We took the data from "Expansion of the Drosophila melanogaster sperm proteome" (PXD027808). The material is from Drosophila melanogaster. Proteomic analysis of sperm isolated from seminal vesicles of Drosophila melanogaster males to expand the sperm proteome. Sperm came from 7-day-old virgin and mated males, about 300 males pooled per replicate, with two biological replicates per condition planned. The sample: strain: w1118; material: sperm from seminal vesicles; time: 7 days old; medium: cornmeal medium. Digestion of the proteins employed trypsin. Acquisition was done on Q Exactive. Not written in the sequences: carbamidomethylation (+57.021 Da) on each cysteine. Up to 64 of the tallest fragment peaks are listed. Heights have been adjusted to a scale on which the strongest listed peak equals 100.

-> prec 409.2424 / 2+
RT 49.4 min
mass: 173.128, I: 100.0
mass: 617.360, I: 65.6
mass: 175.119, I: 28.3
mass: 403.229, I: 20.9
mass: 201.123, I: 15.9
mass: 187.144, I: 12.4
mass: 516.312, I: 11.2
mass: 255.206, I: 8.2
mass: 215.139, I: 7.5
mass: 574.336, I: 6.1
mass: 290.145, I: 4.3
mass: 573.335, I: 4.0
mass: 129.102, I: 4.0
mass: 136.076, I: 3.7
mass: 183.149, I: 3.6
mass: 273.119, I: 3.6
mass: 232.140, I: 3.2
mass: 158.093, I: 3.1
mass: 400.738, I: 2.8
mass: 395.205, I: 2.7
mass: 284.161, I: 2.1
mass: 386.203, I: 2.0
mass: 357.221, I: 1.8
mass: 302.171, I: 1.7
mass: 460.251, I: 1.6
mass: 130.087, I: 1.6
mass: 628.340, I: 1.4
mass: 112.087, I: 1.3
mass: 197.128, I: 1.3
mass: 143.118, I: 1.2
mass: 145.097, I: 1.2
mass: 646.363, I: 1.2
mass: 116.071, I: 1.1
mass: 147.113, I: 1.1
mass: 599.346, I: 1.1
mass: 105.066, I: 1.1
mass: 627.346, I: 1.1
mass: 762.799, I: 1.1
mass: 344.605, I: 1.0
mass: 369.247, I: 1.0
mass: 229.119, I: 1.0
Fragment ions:
R-NH3 immonium	112.087
y1-NH3	158.093
a2	173.128
y1	175.119
int(IT-CO)	187.144
int(IT-H2O)	197.128
b2	201.123
int(IT)	215.139
int(ID)	229.119
y2-NH3	273.119
b3-H2O	284.161
y2	290.145
b3	302.171
y3-NH3	386.203
y3	403.229
y4	516.312
y5-H2O	599.346
y5	617.360
Call: SITLIDR
Match probability: 0.95
Formula: C35H64N10O12
Monoisotopic mass: 816.4705 Da
Error: -0.3 ppm
Intensity explained: 84%
Bond coverage: 5 of 6
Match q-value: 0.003
Species: Drosophila melanogaster
Observed mass: 816.470 Da